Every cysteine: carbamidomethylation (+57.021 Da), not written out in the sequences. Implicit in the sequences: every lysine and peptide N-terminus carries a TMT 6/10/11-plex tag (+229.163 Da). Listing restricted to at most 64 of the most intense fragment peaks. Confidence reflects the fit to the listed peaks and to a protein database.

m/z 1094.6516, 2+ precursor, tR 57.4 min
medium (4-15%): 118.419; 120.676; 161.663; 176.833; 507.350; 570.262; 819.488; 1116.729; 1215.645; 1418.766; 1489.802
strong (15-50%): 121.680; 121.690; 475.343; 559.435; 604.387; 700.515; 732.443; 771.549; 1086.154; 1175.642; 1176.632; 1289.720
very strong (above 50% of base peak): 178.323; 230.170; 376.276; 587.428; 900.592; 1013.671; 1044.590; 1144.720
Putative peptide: KIAELMPGASGAEVK, 99%
Formula: C89[13C]12H173N20[15N]3O27S; Explained intensity: 77%; Bond coverage: 11 of 14; Protein's organism: Homo sapiens; Neutral mass: 2187.289 Da; Order taken from the database: P7-A9, G11-A12
Explained peaks:
cleaved tag 230.170
y1 376.276
y2 475.343
a1 559.435
b1 587.428
y3 604.387
b2 700.515
y5 732.443
b3 771.549
y6 819.488
b4 900.592
b5 1013.671
y9 1044.590
precursor-NH3^2+ 1086.154
a6 1116.729
b6 1144.720
y10 1175.642

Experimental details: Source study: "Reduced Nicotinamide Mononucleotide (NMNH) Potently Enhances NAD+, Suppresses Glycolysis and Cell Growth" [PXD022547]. The sample analysed here came from Homo sapiens. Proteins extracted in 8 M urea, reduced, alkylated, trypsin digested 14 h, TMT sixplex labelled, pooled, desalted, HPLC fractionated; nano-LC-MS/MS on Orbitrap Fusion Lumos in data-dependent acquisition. Sample conditions: material: cultured cells. Proteins were proteolysed with trypsin. The measurements used Orbitrap Fusion Lumos as the mass spectrometer and HCD for fragmentation.